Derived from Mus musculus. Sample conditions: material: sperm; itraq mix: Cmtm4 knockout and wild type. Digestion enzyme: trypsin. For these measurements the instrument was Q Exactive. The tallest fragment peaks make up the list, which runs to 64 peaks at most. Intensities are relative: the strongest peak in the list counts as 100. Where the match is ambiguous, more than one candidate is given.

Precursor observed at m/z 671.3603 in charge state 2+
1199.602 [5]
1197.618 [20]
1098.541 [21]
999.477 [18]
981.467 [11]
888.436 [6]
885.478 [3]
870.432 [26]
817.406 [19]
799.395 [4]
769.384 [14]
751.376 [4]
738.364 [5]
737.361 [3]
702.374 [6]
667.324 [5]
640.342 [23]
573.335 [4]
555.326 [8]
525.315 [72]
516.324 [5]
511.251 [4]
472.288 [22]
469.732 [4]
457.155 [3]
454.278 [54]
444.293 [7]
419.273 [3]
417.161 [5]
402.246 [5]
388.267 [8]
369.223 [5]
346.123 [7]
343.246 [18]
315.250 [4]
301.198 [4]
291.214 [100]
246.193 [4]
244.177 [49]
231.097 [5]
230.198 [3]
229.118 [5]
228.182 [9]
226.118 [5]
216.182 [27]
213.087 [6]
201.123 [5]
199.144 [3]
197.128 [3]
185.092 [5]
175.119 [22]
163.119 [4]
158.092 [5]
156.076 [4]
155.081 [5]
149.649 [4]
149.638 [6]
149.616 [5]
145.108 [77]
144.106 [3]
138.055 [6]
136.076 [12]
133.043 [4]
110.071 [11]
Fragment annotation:
291.214 y1
454.278 y2
525.315 y3
640.342 y4
769.384 y5
870.432 y6
999.477 y7
1098.541 y8
244.177 b1
343.246 b2
472.288 b3
573.335 b4
702.374 b5
817.406 b6
888.436 b7
751.376 y5-H2O
981.467 y7-H2O
555.326 b4-H2O
799.395 b6-H2O
216.182 a1
315.250 a2
444.293 a3
201.123 internal VE-CO
213.087 internal ET-H2O
229.118 internal VE
231.097 internal ET
346.123 internal TED
417.161 internal TEDA
136.076 imm. Y
145.108 cleaved tag
Interpretation: [iTRAQ4plex]-VVETEDAYK[iTRAQ4plex]
Confidence in the match: near certain, 99%
Mods: an iTRAQ 4-plex tag on the N-terminus and an iTRAQ 4-plex tag on K9 | Chemical formula: C54[13C]6H96N12[15N]2O20 | Monoisotopic mass: 1340.7067 Da | Precursor error: -0.5 ppm | Backbone bonds with an ion: 8 of 8 | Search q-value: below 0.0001